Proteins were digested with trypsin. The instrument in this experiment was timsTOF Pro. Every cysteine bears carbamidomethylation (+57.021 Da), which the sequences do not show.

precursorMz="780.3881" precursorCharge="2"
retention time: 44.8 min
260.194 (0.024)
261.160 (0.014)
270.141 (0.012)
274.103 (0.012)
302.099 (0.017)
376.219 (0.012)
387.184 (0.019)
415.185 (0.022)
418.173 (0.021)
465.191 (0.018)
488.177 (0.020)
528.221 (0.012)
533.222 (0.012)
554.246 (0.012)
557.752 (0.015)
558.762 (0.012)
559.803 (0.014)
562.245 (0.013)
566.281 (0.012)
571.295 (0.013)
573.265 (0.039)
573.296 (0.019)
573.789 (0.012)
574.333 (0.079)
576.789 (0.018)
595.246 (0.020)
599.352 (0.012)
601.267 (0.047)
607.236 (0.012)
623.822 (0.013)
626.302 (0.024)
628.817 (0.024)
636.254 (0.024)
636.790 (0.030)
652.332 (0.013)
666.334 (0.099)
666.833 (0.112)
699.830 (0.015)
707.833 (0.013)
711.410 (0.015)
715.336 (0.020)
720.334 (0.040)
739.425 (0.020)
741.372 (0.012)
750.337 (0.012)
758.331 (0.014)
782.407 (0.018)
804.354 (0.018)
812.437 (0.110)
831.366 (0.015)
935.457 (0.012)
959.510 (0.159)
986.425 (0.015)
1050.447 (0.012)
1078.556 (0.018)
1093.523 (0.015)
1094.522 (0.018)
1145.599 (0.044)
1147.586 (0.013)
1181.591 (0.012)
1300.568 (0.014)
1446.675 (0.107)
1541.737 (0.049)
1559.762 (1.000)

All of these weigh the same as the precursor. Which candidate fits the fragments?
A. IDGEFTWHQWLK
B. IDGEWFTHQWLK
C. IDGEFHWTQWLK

IDGEWFTHQWLK, choice B. The b and y ions that match come to 11 for A, 13 for B and 11 for C.

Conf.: 99%
Fragment matches: 260.194 is y2, 302.099 is int(DGE), 387.184 is a4, 415.185 is b4, 488.177 is int(DGEW), 557.752 is b9++, 573.265 is a5, 573.296 is y8++, 574.333 is y4, 601.267 is b5, 628.817 is y9-H2O++, 666.334 is y10++, 666.833 is y10++ isotope, 715.336 is y11-NH3++, 812.437 is y6, 831.366 is b7-H2O, 959.510 is y7, 986.425 is b8, 1145.599 is y8, 1300.568 is b10, 1446.675 is y11, 1559.762 is precursor